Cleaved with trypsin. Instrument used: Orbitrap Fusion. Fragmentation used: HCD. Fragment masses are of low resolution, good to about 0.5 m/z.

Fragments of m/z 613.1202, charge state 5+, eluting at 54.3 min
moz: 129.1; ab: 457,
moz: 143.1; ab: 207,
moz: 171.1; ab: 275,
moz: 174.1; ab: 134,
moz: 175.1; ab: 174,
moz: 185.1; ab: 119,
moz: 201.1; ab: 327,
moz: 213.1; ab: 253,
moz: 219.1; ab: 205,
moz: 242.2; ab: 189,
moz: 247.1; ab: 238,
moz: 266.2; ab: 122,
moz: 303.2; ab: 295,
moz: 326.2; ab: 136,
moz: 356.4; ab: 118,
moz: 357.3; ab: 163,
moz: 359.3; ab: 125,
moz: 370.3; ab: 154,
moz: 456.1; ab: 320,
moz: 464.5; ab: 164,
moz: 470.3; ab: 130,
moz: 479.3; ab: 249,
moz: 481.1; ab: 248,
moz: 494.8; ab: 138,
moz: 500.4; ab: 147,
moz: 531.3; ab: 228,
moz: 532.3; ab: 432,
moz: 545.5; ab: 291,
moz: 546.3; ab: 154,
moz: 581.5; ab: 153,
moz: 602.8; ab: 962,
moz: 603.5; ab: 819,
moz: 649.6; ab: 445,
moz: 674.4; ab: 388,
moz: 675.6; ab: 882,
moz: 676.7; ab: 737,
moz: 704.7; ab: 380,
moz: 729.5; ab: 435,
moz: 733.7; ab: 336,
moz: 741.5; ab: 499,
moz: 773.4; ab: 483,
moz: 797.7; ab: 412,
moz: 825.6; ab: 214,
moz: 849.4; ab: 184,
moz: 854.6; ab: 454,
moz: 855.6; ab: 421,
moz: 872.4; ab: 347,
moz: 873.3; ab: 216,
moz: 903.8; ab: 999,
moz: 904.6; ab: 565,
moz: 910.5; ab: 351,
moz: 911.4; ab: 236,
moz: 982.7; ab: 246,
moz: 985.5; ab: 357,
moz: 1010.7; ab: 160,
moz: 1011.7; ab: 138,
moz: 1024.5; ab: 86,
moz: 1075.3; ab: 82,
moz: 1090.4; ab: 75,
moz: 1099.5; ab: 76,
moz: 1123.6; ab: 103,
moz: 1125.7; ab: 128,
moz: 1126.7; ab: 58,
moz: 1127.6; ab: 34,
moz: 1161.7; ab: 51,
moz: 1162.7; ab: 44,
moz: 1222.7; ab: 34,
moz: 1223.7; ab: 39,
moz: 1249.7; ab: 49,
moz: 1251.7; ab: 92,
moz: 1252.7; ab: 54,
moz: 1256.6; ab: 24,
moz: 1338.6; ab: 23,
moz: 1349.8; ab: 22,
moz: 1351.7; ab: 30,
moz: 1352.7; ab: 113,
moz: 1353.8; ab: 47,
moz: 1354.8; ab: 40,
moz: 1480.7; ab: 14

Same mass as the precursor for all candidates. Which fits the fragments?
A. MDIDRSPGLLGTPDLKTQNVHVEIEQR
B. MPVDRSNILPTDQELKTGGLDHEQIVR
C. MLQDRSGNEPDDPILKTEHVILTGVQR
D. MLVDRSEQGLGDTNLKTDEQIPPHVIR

Choice A, MDIDRSPGLLGTPDLKTQNVHVEIEQR.

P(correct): 0.99
What each peak is:
y1	175.1
y2	303.2
y4	545.5
y5	674.4
y6	773.4
y7	910.5
y9	1123.6
y10	1251.7
y11	1352.7
y12	1480.7
y13++	797.7
y13+++	532.3
y15++	903.8
y15+++	602.8
y17++	982.7
y24++	1351.7
b2	247.1
b8	872.4
b9	985.5
b12	1256.6
a2	219.1
b8 13C	873.3
y7 13C	911.4
y10 13C	1252.7